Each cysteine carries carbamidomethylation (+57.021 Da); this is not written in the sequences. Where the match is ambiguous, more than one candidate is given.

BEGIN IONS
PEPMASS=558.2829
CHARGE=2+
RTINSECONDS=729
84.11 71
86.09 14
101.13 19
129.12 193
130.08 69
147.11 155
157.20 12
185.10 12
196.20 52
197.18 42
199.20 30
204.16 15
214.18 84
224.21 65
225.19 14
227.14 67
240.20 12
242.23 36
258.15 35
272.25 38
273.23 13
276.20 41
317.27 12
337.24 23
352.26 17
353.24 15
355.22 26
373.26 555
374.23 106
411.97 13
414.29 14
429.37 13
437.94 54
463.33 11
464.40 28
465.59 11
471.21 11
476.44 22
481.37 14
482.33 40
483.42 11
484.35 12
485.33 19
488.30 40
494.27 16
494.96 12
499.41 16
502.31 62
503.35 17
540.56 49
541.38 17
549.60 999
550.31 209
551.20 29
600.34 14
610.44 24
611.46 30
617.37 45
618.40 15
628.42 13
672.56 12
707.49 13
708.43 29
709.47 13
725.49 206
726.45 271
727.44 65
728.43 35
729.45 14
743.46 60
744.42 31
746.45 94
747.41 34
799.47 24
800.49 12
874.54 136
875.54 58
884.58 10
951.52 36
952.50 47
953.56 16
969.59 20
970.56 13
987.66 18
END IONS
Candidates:
* QLKEEDPEK - near certain, 99%
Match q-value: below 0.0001
Protein: Ribosomal protein RPL5 (RPL5, A0A125YYH8)
Position in protein: 213-221
Protein's organism: Toxoplasma gondii
Observed mass: 1114.551 Da
Assigned peaks:
129.12 → y1-H2O
147.11 → y1
214.18 → a2
224.21 → b2-H2O
242.23 → b2
258.15 → y2-H2O
276.20 → y2
355.22 → y3-H2O
373.26 → y3
374.23 → y3 isotope
437.94 → y7++
482.33 → b4-NH3
483.42 → b4-NH3 isotope
488.30 → y4
549.60 → prec-H2O++
610.44 → b5-H2O
611.46 → b5-NH3
617.37 → y5
618.40 → y5 isotope
725.49 → b6-H2O
726.45 → b6-NH3
727.44 → b6-NH3 isotope
743.46 → b6
744.42 → b6 isotope
746.45 → y6
747.41 → y6 isotope
874.54 → y7
875.54 → y7 isotope
951.52 → b8-H2O
952.50 → b8-NH3
953.56 → b8-NH3 isotope

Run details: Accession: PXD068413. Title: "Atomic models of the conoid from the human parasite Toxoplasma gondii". The sample was prepared from Toxoplasma gondii. The proteins had been digested by trypsin. Note that the instrument was Orbitrap Eclipse. MS2 resolution: low (0.5 m/z tolerance).